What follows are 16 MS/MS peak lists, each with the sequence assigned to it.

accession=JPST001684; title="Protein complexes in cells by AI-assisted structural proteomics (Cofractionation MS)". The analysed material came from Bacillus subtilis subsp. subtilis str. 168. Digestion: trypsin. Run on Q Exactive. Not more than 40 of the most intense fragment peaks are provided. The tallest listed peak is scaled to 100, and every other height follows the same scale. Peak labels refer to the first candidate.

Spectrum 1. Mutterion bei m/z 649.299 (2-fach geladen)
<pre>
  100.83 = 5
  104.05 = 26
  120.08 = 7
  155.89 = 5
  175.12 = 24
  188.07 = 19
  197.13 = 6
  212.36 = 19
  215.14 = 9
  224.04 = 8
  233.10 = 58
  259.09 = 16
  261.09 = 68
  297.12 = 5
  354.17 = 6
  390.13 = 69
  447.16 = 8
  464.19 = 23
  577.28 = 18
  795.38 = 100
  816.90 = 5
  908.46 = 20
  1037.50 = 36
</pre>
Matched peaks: 795.38: y6+, 390.13: b3+, 261.09: b2+, 233.10: a2+, 1037.50: y8+, 104.05: Imm-M, 175.12: y1+, 464.19: y3+, 908.46: y7+, 577.28: y4+, 259.09: int EE, 447.16: y3-NH3+, 120.08: Imm-F
Sequence: MEEIFAIC[+71.0371]DR [90%]
Source protein: Ribose import ATP-binding protein RbsA (rbsA, P36947)
Species: Bacillus subtilis
Precursor neutral mass: 1296.583 Da

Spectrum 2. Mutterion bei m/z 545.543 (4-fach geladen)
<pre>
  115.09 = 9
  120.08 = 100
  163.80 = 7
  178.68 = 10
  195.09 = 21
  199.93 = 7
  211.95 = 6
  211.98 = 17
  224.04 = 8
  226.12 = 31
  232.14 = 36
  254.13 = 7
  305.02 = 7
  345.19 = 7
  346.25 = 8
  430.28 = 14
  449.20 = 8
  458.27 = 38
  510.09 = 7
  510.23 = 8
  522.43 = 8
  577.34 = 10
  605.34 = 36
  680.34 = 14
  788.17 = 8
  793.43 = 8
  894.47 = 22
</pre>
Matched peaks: 120.08: Imm-F, 458.27: b4+, 232.14: y2+, 605.34: b5+, 226.12: int PQ, 894.47: y8+, 195.09: int GH, 430.28: a4+, 680.34: y6+, 577.34: a5+, 793.43: y7+, 510.23: y4+, 345.19: b3+
Sequence: RSTIFPQFIGHTIAVYDGR picked at isotope +1 [90%]
Modified residues: none
Molecular formula: C100H152N28O27
Intensity explained: 75%
Precursor neutral mass: 2178.143 Da (M+1 peak)

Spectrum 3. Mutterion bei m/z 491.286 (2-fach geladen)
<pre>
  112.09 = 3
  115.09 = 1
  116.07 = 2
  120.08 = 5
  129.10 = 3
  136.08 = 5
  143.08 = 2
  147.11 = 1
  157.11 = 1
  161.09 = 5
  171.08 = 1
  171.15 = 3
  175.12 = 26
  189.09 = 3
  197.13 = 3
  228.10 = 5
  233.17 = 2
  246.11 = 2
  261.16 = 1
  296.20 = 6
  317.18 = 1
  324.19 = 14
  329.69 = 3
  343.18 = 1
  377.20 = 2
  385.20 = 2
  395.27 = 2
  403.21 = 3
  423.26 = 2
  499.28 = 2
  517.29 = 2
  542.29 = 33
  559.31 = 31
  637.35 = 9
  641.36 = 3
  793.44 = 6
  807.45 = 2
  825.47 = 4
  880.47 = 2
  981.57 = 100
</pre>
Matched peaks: 981.57: prec+, 542.29: y4-NH3+, 559.31: y4+, 175.12: y1+, 324.19: b3+, 296.20: a3+, 112.09: Imm-R-NH3, 197.13: a2+, 641.36: y5-NH3+, 329.69: y5++, 385.20: int PMR, 395.27: a4+, 807.45: b7+, 423.26: b4+, 157.11: y1-H2O+
Sequence: (-17.03)-QLVVPMRR [90%]
Modified residues: cyclisation to pyroglutamate on the N-terminus
Molecular formula: C43H76N14O10S
Intensity explained: 75%
Source protein: Bacilliredoxin BrxA (brxA, P54170)
Species: Bacillus subtilis
Precursor neutral mass: 980.557 Da

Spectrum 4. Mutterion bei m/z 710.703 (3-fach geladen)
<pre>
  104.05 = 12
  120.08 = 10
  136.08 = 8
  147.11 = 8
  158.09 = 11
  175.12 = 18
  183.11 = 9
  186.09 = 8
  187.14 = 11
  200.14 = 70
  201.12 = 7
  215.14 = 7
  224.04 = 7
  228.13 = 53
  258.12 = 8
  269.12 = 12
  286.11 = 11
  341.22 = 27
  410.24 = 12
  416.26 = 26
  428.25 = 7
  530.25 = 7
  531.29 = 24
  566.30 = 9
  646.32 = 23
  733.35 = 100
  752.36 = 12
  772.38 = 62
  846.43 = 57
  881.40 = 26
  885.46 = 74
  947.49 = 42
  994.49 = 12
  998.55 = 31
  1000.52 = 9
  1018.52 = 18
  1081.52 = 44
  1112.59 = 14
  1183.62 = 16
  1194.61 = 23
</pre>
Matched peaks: 733.35: y6+, 885.46: b7+, 200.14: int LN-CO, 772.38: b6+, 846.43: y7+, 228.13: int LN, 947.49: y8+, 998.55: b8+, 341.22: int ILN, 416.26: y3+, 531.29: y4+, 646.32: y5+, 1018.52: y9+, 175.12: y1+, 1183.62: b10+, 1112.59: b9+, 104.05: Imm-M, 187.14: int TL-CO, 158.09: y1-NH3+, 183.11: int LS-H2O, 186.09: int NA, 201.12: int LS, 215.14: int TL, 530.25: b4+
Sequence: MQNRIEILNATLSDDQLR [99%]
Modified residues: none
Molecular formula: C88H152N28O31S
Intensity explained: 77%
Source protein: UPF0738 protein YjbL (yjbL, O31610)
Species: Bacillus subtilis
Precursor neutral mass: 2129.087 Da

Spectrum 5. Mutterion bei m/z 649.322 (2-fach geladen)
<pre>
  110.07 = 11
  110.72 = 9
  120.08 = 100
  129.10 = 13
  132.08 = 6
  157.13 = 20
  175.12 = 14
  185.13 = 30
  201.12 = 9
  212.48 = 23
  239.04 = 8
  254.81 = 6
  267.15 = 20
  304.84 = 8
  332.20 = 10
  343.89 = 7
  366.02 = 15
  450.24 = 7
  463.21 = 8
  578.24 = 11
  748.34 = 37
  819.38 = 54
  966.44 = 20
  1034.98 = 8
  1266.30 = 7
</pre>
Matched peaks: 120.08: Imm-F, 819.38: y7+, 748.34: y6+, 185.13: b2+, 157.13: a2+, 966.44: y8+, 175.12: y1+, 578.24: y4+, 332.20: b3+, 463.21: y3+
Sequence: LAFFAGIDNC[+71.0371]R [90%]
Source protein: 3-hydroxyacyl-[acyl-carrier-protein] dehydratase FabZ (fabZ, P94584)
Species: Bacillus subtilis
Precursor neutral mass: 1296.629 Da

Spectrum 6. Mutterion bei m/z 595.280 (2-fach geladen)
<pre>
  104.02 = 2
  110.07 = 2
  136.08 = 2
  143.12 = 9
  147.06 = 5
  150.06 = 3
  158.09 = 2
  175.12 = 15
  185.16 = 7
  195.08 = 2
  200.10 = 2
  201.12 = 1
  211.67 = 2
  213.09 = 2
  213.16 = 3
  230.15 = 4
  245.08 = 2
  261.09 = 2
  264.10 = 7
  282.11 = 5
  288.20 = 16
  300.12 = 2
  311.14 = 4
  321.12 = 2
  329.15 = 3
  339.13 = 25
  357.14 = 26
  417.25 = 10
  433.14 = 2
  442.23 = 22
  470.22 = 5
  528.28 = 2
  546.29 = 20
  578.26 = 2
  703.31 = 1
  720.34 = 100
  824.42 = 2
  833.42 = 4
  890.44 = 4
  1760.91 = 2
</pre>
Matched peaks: 720.34: y5+, 357.14: b4+, 339.13: b4-H2O+, 442.23: a5+, 546.29: y4+, 288.20: y2+, 175.12: y1+, 417.25: y3+, 470.22: b5+, 282.11: b3-H2O+, 833.42: y6+, 890.44: y7+, 329.15: a4+, 433.14: int C[+71.0371]EE, 300.12: b3+, 195.08: b2-H2O+, 528.28: y4-H2O+, 158.09: y1-NH3+, 213.09: b2+, 703.31: y5-NH3+
Sequence: [-17.0265]-QTSGIC[+71.0371]EELR [90%]
Source protein: Glycerol kinase (glpK, P18157)
Species: Bacillus subtilis
Precursor neutral mass: 1188.545 Da

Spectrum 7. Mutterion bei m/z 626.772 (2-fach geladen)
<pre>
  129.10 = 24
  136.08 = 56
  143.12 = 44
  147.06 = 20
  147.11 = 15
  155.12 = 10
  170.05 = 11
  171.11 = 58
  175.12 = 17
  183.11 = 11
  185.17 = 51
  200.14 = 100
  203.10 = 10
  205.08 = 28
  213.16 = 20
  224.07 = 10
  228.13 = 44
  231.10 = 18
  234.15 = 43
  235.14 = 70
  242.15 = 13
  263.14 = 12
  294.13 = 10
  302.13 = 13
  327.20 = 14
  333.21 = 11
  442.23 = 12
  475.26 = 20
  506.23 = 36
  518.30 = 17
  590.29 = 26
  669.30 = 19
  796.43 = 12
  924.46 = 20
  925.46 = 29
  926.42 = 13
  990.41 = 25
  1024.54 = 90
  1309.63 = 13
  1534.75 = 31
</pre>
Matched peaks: 235.14: a2+, 136.08: Imm-Y, 506.23: y4+, 990.41: y7+, 129.10: y1-H2O+, 669.30: y5+, 147.11: y1+, 442.23: y4-CH4SO+, 263.14: b2+
Sequence: YVC[+71.0371]FYPM[+15.9949]DK [90%]
Source protein: Coproheme decarboxylase (chdC, P39645)
Species: Bacillus subtilis
Precursor neutral mass: 1251.529 Da

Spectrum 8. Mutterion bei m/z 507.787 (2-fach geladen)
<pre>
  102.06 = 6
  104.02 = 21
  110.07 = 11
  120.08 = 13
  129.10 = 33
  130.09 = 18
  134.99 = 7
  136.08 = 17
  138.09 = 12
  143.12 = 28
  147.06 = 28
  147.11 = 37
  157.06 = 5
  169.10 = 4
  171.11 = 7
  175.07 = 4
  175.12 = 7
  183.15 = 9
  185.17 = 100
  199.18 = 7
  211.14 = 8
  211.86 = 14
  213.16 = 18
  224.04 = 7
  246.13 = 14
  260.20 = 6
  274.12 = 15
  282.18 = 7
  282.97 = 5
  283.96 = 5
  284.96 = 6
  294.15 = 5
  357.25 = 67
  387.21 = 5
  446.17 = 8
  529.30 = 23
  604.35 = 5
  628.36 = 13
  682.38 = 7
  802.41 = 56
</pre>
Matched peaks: 185.17: a2+, 357.25: y3+, 802.41: y7+, 147.11: y1+, 129.10: y1-H2O+, 529.30: y5+, 130.09: y1-NH3+, 213.16: b2+, 274.12: int VC[+71.0371], 246.13: int VC[+71.0371]-CO, 628.36: y6+, 183.15: int PL-CO, 211.14: int PL, 446.17: int C[+71.0371]VGD, 260.20: y2+, 387.21: b3+
Sequence: LVC[+71.0371]VGDPLK [90%]
Source protein: scyllo-inositol 2-dehydrogenase (NAD(+)) (iolX, P40332)
Species: Bacillus subtilis
Precursor neutral mass: 1013.559 Da

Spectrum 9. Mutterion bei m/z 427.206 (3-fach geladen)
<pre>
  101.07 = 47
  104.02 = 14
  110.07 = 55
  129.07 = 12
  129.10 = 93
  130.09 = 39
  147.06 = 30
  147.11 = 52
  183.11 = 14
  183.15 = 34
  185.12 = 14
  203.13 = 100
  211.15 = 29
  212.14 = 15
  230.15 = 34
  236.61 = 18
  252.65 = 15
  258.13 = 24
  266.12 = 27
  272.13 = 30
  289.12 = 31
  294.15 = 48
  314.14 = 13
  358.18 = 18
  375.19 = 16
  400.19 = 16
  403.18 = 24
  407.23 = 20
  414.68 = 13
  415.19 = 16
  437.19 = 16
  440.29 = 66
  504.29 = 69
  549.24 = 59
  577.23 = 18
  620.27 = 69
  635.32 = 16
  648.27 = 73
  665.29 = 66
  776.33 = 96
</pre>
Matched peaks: 776.33: b7+, 129.10: y1-H2O+, 648.27: b6+, 620.27: a6+, 504.29: y4+, 440.29: y4-CH4SO+, 549.24: a5+, 110.07: Imm-H, 147.11: y1+, 294.15: y2+, 101.07: a2+, 130.09: y1-NH3+, 230.15: y2-CH4SO+, 183.15: int PL-CO, 289.12: b5++, 211.15: int PL, 266.12: b3+, 403.18: b4+, 407.23: y3+, 358.18: int PLM[+15.9949], 577.23: b5+, 375.19: a4+, 437.19: b8++, 252.65: y4++, 129.07: b2+
Sequence: AGHHC[+71.0371]AQPLM[+15.9949]K [90%]
Source protein: Cysteine desulfurase SufS (sufS, O32164)
Species: Bacillus subtilis
Precursor neutral mass: 1278.596 Da

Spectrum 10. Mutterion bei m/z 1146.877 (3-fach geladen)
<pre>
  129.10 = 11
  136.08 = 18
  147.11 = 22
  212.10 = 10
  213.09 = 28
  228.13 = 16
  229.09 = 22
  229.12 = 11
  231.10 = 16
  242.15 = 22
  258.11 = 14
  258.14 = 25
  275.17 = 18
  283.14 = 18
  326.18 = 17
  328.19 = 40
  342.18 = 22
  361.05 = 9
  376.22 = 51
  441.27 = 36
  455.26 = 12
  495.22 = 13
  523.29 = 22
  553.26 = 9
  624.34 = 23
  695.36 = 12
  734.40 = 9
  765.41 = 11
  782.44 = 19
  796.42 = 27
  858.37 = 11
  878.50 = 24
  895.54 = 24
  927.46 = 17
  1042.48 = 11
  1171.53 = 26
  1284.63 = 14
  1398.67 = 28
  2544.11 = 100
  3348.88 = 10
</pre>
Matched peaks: 2544.11: y23+, 376.22: y3+, 328.19: b3+, 441.27: b4+, 213.09: int PD, 1398.67: y12+, 796.42: y7+, 1171.53: y10+, 258.14: y2-NH3+, 878.50: b8-NH3+, 895.54: b8+, 624.34: y5+, 342.18: int INN, 147.11: y1+, 229.09: int NN, 523.29: y4+, 782.44: b7+, 275.17: y2+, 283.14: int PGGA, 927.46: y8+, 228.13: int IN, 1284.63: y11+, 495.22: int PGGAPD, 455.26: int LINN, 129.10: y1-H2O+, 229.12: b2+, 1042.48: y9+, 765.41: b7-NH3+, 212.10: int PGG
Sequence: LDVLINNIPGGAPDTFDNC[+71.0371]NIEDMTATFTQK [90%]
Source protein: NADPH-dependent reductase BacG (bacG, P39644)
Species: Bacillus subtilis
Precursor neutral mass: 3437.609 Da

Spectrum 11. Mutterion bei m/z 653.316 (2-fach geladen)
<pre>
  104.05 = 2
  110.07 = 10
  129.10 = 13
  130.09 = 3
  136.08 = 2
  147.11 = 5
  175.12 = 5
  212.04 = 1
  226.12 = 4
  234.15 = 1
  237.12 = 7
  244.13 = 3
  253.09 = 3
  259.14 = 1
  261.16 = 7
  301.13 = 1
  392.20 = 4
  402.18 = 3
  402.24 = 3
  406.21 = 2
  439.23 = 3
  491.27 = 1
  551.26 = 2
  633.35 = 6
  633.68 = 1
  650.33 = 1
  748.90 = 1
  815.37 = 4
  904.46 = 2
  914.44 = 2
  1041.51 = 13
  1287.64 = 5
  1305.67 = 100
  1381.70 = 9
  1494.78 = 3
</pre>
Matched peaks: 129.10: y1-H2O+, 1041.51: y9+, 110.07: Imm-H, 261.16: y2+, 237.12: a2+, 147.11: y1+, 392.20: y3+, 815.37: b7+, 402.18: b3+, 244.13: y2-NH3+, 130.09: y1-NH3+, 904.46: y8+, 104.05: Imm-M, 136.08: Imm-Y, 914.44: b8+, 491.27: y4+
Sequence: TYHDNLAVMNK [99%]
Modified residues: none
Molecular formula: C56H88N16O18S
Intensity explained: 36%
Source protein: Dihydropteroate synthase (sul, P28822)
Species: Bacillus subtilis
Precursor neutral mass: 1304.617 Da

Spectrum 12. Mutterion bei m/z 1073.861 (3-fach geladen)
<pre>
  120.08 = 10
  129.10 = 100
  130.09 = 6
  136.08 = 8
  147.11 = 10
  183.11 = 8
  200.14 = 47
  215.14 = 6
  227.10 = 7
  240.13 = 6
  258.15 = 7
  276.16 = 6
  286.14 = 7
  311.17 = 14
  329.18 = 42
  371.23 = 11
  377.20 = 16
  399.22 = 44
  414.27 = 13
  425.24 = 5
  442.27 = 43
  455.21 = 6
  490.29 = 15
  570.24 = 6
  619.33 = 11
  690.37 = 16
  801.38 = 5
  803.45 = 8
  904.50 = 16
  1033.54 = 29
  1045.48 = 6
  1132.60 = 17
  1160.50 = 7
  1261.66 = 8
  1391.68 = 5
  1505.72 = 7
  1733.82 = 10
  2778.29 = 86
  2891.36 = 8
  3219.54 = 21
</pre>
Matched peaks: 129.10: y1-H2O+, 2778.29: y24+, 200.14: b2+, 442.27: b4+, 329.18: b3+, 1033.54: y9+, 1132.60: y10+, 690.37: y6+, 904.50: y8+, 377.20: y3+, 490.29: y4+, 311.17: b3-H2O+, 414.27: a4+, 619.33: y5+, 147.11: y1+, 1733.82: y15+, 120.08: Imm-F, 183.11: b2-NH3+, 803.45: y7+, 1505.72: y13+, 258.15: y2-H2O+, 227.10: int PE, 215.14: int TL, 455.21: int PELD, 130.09: y1-NH3+, 570.24: int PELDD, 276.16: y2+, 425.24: b4-NH3+, 801.38: b14++
Sequence: AKELPELDDEFAKDIDEEVETLAELTEK [99%]
Modified residues: none
Molecular formula: C140H223N31O55
Intensity explained: 81%
Source protein: Trigger factor (tig, P80698)
Species: Bacillus subtilis
Precursor neutral mass: 3218.561 Da

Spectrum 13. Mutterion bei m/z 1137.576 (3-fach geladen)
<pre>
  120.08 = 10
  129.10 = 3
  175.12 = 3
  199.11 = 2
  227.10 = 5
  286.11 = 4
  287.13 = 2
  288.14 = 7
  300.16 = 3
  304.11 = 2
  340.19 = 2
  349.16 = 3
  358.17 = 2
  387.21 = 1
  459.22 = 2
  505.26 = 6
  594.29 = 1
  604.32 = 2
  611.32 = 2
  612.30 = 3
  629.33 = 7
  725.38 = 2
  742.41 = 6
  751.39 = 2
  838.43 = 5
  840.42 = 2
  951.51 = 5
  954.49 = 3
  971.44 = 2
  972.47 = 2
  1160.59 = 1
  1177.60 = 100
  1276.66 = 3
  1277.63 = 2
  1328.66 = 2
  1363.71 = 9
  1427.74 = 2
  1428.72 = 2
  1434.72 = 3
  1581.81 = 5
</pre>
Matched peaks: 1177.60: y10+, 120.08: Imm-F, 1363.71: y12+, 629.33: b7+, 505.26: y4+, 742.41: b8+, 951.51: y8+, 227.10: int PE, 838.43: y7+, 1581.81: y14+, 286.11: int TDS-H2O, 1434.72: y13+, 349.16: y2+, 612.30: b7-NH3+, 954.49: b10-H2O+, 175.12: y1+, 1276.66: y11+, 358.17: b4+, 725.38: b8-NH3+, 459.22: b5+, 611.32: b7-H2O+, 751.39: y6+, 1427.74: b14+, 199.11: int PE-CO, 604.32: y5+, 287.13: b3+, 340.19: int PEL, 304.11: int TDS, 1328.66: b13+, 1160.59: y10-NH3+
Sequence: ATNATGLITELDQVTDSVFASVPELSFVGVC[+71.0371]R [90%]
Source protein: Putative 2-hydroxyacid dehydrogenase YoaD (yoaD, O34815)
Species: Bacillus subtilis
Precursor neutral mass: 3409.706 Da

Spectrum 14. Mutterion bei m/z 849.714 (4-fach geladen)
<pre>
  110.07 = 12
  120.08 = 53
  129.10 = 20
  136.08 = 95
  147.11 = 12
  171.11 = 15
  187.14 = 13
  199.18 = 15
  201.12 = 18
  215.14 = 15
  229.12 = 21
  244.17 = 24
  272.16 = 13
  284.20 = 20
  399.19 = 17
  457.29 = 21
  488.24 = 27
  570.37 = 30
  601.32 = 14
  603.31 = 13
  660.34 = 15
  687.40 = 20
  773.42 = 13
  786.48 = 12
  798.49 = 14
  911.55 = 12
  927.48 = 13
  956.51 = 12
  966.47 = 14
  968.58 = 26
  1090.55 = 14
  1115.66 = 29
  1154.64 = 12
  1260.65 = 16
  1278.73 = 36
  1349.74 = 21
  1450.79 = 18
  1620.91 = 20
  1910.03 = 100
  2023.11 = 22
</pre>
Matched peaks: 1910.03: y18+, 136.08: Imm-Y, 120.08: Imm-F, 1278.73: y11+, 570.37: y5+, 1115.66: y10+, 968.58: y9+, 244.17: y2+, 2023.11: y19+, 457.29: y4+, 1349.74: y12+, 229.12: b2+, 129.10: y1-H2O+, 284.20: int LGI, 1620.91: y15+, 1450.79: y13+, 201.12: a2+, 399.19: b4-H2O+, 1260.65: b13+, 171.11: int LG, 215.14: int LT, 798.49: y7+, 1090.55: b11+, 601.32: b6+, 927.48: b10+, 272.16: int SLA, 603.31: int PASAYL, 187.14: int LT-CO, 911.55: y8+, 147.11: y1+
Sequence: IDTSLAPASAYLGILGMTGLTAYFGLLDIGRPK [99%]
Modified residues: none
Molecular formula: C156H251N37O45S
Intensity explained: 83%
Source protein: Putative NADP-dependent oxidoreductase YfmJ (yfmJ, O34812)
Species: Bacillus subtilis
Precursor neutral mass: 3394.827 Da

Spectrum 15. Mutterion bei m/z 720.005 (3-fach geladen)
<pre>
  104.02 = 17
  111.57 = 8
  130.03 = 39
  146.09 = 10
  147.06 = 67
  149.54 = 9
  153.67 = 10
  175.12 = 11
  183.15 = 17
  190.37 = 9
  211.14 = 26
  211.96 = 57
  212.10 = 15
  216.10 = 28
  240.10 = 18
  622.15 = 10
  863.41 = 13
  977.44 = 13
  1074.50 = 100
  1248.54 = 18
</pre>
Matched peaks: 1074.50: y8+, 216.10: b2+, 1248.54: y9+, 977.44: y7+, 863.41: y6+, 175.12: y1+
Sequence: SQQQEPLVC[+71.0371]PNYQSYFR [90%]
Precursor neutral mass: 2156.993 Da

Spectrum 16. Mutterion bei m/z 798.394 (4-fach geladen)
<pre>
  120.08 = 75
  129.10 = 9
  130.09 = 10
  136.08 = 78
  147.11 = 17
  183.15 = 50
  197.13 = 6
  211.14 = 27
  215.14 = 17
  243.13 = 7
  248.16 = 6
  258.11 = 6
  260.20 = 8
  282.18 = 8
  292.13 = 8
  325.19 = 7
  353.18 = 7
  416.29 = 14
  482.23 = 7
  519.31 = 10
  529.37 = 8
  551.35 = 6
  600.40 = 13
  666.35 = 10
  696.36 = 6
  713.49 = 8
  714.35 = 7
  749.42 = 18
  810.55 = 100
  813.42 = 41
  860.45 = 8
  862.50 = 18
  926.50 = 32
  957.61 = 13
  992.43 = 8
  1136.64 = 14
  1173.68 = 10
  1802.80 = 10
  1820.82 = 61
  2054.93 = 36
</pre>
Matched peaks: 136.08: Imm-Y, 120.08: Imm-F, 1820.82: b14+, 183.15: int PI-CO, 813.42: y7+, 2054.93: b16+, 926.50: y8+, 211.14: int PI, 749.42: y7-CH4SO+, 862.50: y8-CH4SO+, 147.11: y1+, 215.14: int LT, 1136.64: y10+, 1802.80: b14-H2O+, 130.09: y1-NH3+, 519.31: y5+, 666.35: y6+, 129.10: y1-H2O+, 282.18: int API, 248.16: y2+, 197.13: int LT-H2O
Sequence: EFEENIRDHFQFLDYAPILFM(+15.99)SALTK [90%]
Modified residues: oxidation on M21
Molecular formula: C148H216N34O43S
Intensity explained: 69%
Source protein: GTPase Der (der, P50743)
Species: Bacillus subtilis
Precursor neutral mass: 3189.547 Da